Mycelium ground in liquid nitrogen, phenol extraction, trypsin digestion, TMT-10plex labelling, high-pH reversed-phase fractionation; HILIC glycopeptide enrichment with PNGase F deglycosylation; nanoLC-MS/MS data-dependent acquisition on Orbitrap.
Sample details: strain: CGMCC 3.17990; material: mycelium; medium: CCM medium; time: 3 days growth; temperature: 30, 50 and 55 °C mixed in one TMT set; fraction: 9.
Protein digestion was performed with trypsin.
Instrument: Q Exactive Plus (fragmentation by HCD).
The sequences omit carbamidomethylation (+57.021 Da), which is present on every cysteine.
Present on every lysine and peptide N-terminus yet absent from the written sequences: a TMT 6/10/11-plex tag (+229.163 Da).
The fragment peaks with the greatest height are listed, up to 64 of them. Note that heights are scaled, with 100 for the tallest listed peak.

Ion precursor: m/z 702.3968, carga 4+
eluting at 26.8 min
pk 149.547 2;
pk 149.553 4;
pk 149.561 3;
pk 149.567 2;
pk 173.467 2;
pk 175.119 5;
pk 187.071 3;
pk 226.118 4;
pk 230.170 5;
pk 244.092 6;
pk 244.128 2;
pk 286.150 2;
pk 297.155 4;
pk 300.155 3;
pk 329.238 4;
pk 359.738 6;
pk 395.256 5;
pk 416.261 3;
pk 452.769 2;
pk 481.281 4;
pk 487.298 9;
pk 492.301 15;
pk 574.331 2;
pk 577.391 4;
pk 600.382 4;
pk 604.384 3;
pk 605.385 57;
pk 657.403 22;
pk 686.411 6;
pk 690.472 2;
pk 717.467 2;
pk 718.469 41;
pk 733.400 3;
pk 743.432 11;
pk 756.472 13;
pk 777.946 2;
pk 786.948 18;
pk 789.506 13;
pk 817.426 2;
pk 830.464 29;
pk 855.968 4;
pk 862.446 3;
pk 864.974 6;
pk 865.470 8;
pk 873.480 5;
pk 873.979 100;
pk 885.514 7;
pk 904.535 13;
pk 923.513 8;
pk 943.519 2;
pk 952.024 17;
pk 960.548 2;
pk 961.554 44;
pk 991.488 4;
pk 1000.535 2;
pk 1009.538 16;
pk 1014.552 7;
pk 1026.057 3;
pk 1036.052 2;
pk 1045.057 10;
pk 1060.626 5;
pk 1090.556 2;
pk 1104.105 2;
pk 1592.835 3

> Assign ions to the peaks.
175.119 → y1
187.071 → int(AD)
226.118 → int(GVS-H2O)
230.170 → tag ion
244.092 → int(ADG)
244.128 → int(GVS)
286.150 → y2-NH3
300.155 → int(IAD)
329.238 → b1
416.261 → y3
487.298 → y4
492.301 → b2
577.391 → a3
600.382 → y5
605.385 → b3
657.403 → y6
686.411 → y10^2+
690.472 → a4
718.469 → b4
743.432 → y11^2+
756.472 → y7
777.946 → y12-H2O^2+
786.948 → y12^2+
789.506 → b5
830.464 → y13^2+
864.974 → y14-H2O^2+
865.470 → y14-NH3^2+
873.979 → y14^2+
885.514 → y8
904.535 → b6
923.513 → y15^2+
943.519 → y16-NH3^2+
952.024 → y16^2+
961.554 → b7
1000.535 → y17-H2O^2+
1009.538 → y17^2+
1014.552 → y9
1026.057 → b15^2+
1036.052 → y18-H2O^2+
1045.057 → y18^2+
1060.626 → b8
1104.105 → b17^2+

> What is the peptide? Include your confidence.
VYIIADGVSSSNKEEVGIALQR
Probability: 0.99
Alternative assignments: none in contention

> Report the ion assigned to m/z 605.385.
The identity of the m/z 605.385 peak is b3: the first 3 residues (VYI), charge 1+.